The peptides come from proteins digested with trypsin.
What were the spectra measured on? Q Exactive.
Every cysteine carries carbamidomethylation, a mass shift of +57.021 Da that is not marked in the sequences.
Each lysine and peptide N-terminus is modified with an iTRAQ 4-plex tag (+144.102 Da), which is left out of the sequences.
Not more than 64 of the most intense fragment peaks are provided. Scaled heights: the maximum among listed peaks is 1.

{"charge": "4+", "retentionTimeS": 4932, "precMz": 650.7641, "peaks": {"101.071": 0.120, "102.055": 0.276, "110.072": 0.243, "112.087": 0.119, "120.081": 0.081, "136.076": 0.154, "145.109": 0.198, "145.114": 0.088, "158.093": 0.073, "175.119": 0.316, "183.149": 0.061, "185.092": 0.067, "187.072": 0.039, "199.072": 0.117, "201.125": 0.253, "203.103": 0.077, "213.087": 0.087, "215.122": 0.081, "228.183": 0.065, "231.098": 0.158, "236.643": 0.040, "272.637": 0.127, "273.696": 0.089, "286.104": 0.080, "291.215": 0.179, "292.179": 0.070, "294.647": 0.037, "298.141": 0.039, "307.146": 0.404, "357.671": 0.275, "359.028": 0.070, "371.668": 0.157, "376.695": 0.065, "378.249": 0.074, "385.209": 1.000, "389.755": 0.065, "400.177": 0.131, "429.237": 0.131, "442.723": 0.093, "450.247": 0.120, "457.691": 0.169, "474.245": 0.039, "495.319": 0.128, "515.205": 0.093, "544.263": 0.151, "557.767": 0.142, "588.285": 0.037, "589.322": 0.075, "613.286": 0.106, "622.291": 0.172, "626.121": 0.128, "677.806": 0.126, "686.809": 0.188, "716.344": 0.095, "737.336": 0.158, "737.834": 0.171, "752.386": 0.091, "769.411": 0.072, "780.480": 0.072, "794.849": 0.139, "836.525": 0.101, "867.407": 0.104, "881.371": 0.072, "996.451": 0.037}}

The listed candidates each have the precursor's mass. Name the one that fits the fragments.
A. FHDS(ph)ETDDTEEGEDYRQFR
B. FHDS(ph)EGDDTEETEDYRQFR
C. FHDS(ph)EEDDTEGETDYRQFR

Option B.

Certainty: almost certain, 99%
Labelled peaks: 101.07 imm. Q, 102.06 imm. E, 110.07 imm. H, 112.09 imm. R-17, 120.08 imm. F, 136.08 imm. Y, 145.11 intact tag, 158.09 y1-17, 175.12 y1, 187.07 EG internal, 203.10 TE-28 internal, 213.09 TE-18 internal, 215.12 b2^2, 231.10 TE internal, 272.64 b3^2, 292.18 b1, 307.15 b4-98^2, 371.67 b5-98^2, 376.70 y5-17^2, 385.21 y5^2, 400.18 b6-98^2, 429.24 b2, 442.72 y6^2, 450.25 y3, 457.69 b7-98^2, 515.21 b8-98^2, 544.26 b3, 557.77 y8^2, 589.32 y4-17, 613.29 b4-98, 622.29 y9^2, 677.81 y10-18^2, 686.81 y10^2, 737.34 y11^2, 737.83 y11^2 13C, 752.39 y5-17, 769.41 y5, 794.85 y12^2, 867.41 y6-17, 996.45 y7-17